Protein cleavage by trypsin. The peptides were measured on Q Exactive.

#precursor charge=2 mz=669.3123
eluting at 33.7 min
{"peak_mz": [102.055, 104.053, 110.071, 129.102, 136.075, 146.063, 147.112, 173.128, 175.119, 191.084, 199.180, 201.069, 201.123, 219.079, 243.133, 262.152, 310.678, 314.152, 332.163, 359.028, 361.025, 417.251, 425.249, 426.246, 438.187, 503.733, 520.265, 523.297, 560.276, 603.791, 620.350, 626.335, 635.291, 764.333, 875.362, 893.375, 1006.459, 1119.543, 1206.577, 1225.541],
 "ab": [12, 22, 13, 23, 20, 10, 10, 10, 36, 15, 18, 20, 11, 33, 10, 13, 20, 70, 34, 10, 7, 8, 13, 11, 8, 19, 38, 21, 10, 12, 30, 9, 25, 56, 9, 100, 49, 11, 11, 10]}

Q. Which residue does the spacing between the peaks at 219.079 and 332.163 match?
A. Observed 113.084, residue mass 113.084, matched to leucine or isoleucine (L/I).

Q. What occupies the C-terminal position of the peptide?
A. R, arginine.

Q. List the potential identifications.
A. MSLIEEDGC[+57.0215]KR (near certain, 99%)

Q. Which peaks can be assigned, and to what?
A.
- y7, 893.375
- b3-H2O, 314.152
- y6, 764.333
- y8, 1006.459
- y4, 520.265
- y1, 175.119
- b3, 332.163
- b2, 219.079
- y5, 635.291
- Imm-M, 104.053
- b2-H2O, 201.069
- y8++, 503.733
- a2, 191.084
- Imm-E, 102.055
- y10++, 603.791
- internal SL, 201.123
- y9, 1119.543
- y10, 1206.577
- internal SL-CO, 173.128
- y9++, 560.276
- internal IE, 243.133
- y7-H2O, 875.362
- y7-H2O++, 438.187

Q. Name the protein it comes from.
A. Alpha-1,4 glucan phosphorylase (PYGL, A0A671WE08), residues 427 to 437.

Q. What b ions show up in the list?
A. b2 and b3.

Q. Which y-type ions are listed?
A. y1, y4, y5, y6, y7, y8, y9 and y10.

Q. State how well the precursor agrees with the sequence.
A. Against the calculated m/z of 669.3130, the error is -1.1 ppm.